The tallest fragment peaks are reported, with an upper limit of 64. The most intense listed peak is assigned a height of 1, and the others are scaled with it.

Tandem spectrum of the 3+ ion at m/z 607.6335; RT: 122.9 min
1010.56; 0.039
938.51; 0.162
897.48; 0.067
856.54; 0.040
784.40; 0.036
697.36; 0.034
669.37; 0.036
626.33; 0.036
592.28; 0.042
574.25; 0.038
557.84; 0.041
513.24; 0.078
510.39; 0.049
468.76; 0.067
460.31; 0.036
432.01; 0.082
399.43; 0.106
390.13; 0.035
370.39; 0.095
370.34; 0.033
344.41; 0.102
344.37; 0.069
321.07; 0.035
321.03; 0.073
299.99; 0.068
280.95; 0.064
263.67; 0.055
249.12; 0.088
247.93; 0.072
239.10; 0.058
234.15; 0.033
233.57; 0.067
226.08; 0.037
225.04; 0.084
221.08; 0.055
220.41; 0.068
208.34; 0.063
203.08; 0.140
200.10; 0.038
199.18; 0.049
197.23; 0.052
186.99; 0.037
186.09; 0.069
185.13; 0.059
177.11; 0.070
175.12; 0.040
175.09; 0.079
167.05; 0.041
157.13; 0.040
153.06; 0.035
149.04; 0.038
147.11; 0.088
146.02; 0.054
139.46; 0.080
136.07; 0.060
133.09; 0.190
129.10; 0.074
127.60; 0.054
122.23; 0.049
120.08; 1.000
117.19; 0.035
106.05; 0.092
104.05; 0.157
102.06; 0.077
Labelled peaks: {"imm. E": 102.06, "imm. M": 104.05, "y1": 106.05, "imm. F": 120.08, "b2": 200.10, "int MEE": 390.13, "b5": 513.24, "b6": 626.33, "a7": 669.37, "b7": 697.36}
Proposed peptide: AQQNAIALMEEIAANFS (confidence 45%); or other (confidence 55%)

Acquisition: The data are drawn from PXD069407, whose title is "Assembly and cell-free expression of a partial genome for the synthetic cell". Sample details: material: cell-free expression reaction (PURE system); time: 16 h at 37 °C; extract: tryptic digest. Proteins were proteolysed with trypsin. Instrument = Q Exactive.